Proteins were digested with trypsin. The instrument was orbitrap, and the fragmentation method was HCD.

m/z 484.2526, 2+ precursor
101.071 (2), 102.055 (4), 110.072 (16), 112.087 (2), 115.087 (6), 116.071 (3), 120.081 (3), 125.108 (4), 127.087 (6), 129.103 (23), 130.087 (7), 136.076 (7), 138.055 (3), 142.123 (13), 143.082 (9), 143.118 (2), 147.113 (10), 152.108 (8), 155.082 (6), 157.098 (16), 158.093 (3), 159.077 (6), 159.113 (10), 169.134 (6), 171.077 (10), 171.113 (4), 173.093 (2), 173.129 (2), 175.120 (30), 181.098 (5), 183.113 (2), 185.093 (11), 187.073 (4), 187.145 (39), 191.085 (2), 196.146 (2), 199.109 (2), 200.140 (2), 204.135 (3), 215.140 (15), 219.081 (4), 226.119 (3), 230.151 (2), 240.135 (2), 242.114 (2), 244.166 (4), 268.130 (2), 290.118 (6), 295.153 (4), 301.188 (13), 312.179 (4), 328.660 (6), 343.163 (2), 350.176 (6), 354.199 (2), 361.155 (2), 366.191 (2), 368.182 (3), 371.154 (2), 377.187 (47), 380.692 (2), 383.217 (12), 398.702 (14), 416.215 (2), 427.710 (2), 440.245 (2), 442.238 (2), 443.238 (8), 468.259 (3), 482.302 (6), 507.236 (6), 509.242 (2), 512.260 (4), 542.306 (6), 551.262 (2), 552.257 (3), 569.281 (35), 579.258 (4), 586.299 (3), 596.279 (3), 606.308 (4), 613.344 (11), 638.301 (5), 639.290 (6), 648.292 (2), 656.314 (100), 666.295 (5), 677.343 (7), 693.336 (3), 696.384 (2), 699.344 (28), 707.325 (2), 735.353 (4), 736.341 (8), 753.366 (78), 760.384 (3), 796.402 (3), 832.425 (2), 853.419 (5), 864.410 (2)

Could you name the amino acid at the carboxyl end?
Arginine, written R.

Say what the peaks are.
y7 = 753.366, y7(2+) = 377.187, a2 = 187.145, y5 = 569.281, y1 = 175.120, int(PS-CO) = 157.098, imm H = 110.072, b2 = 215.140, y3 = 383.217, int(PS) = 185.093, y7-NH3 = 736.341, int(GE-CO) = 159.077, y6(2+) = 328.660, y6-NH3 = 639.290, y6-H2O = 638.301, int(TP-H2O) = 181.098, y7-H2O = 735.353, int(TP-CO) = 171.113, y2 = 312.179, imm E = 102.055, y2-NH3 = 295.153, int(PSGEAH) = 579.258, y4 = 512.260, int(GE) = 187.073, y1-NH3 = 158.093, y7-H2O(2+) = 368.182, y5-NH3 = 552.257, imm R-NH3 = 112.087, y8(2+) = 427.710, y3-NH3 = 366.191, int(TP) = 199.109, int(TPSG) = 343.163, int(PSG) = 242.114

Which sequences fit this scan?
LTPSGEAHR (prob. 99%)

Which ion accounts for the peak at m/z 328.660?
The peak at m/z 328.660 is the ion y6(2+), which here means the last 6 residues (SGEAHR), charge 2+.

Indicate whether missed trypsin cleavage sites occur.
None.